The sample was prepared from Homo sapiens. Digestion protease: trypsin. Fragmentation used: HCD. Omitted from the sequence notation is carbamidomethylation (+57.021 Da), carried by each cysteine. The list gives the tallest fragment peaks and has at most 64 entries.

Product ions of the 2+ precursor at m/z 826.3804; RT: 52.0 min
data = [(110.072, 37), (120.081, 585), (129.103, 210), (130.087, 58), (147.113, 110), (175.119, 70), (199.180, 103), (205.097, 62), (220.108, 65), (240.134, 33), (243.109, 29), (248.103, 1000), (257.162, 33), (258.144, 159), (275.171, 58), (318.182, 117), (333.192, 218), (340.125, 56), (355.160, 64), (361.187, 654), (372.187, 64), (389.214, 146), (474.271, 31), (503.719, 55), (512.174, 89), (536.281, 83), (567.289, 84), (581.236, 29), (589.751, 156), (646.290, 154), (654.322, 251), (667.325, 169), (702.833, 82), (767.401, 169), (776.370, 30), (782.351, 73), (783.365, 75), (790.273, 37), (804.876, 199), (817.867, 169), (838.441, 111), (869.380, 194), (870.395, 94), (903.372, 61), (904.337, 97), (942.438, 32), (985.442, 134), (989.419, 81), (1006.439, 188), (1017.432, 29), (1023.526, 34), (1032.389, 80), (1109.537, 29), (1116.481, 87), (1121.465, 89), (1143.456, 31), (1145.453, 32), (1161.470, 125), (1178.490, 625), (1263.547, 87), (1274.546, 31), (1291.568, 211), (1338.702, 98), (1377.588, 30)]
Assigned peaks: 248.103 -> b2 | 361.187 -> b3 | 1178.490 -> y10 | 120.081 -> Imm-F | 333.192 -> a3 | 1291.568 -> y11 | 129.103 -> y1-H2O | 869.380 -> y7 | 1006.439 -> y8 | 817.867 -> precursor-NH3 2+ | 667.325 -> y5 | 258.144 -> y2-NH3 | 589.751 -> y10 2+ | 646.290 -> y11 2+ | 389.214 -> y3 | 985.442 -> b9 | 1161.470 -> y10-NH3 | 147.113 -> y1 | 1121.465 -> y9 | 1263.547 -> b11 | 1116.481 -> b10 | 536.281 -> y4 | 702.833 -> y12 2+ | 989.419 -> y8-NH3 | 782.351 -> y6 | 220.108 -> a2 | 372.187 -> y3-NH3 | 275.171 -> y2 | 130.087 -> y1-NH3 | 340.125 -> internal DHS | 503.719 -> y8 2+ | 110.072 -> Imm-H | 257.162 -> y2-H2O | 1274.546 -> y11-NH3 | 474.271 -> b4 | 776.370 -> y13 2+ | 1377.588 -> b12 | 581.236 -> y10-NH3 2+ | 243.109 -> internal NQ
Best hit: [Carbamyl]-GFLIGDHSDMFNQK [99%]
Monoisotopic mass: 1650.7460 Da | Precursor mass error: +0.1 ppm | Bonds covered: 13 of 13 | Protein match: Glucokinase regulatory protein (GCKR, Q14397) | Measured neutral mass: 1650.746 Da